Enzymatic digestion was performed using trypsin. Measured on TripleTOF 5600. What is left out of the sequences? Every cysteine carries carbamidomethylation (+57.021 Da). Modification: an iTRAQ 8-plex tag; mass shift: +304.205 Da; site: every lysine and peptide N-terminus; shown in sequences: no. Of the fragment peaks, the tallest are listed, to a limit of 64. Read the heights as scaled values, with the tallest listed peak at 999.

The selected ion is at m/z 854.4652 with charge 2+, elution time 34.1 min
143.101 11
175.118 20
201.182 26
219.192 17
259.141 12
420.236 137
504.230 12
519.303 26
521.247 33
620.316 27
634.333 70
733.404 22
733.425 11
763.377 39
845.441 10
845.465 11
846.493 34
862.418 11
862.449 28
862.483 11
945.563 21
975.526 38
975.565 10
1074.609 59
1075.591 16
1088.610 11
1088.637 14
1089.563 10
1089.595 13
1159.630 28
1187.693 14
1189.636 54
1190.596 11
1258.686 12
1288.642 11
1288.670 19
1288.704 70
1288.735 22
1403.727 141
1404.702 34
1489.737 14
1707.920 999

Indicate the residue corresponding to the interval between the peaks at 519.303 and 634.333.
The two peaks differ by 115.030; this matches aspartate (D), residue mass 115.027.

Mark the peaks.
y1+ = 175.118 | y2-NH3+ = 259.141 | b1+ = 420.236 | y5-NH3+ = 504.230 | b2+ = 519.303 | y5+ = 521.247 | y6+ = 620.316 | b3+ = 634.333 | y7+ = 733.404 | b4+ = 763.377 | precursor-H2O++ = 845.465 | y8+ = 846.493 | b5+ = 862.449 | y9+ = 945.563 | b6+ = 975.526 | y10+ = 1074.609 | b7+ = 1088.610 | b8+ = 1187.693 | y11+ = 1189.636 | y12+ = 1288.704 | precursor+ = 1707.920

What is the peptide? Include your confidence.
{"DVDEVLLVGGMTR": "99%"}

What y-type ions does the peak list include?
y1, y5, y6, y7, y8, y9, y10, y11 and y12.

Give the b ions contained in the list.
b1, b2, b3, b4, b5, b6, b7 and b8.

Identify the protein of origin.
Heat shock 70 kDa protein, mitochondrial (Ahy_A10g050887, A0A445BAR6), residues 373 to 385; it is shared, with other genes numbering 3.

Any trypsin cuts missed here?
No missed sites.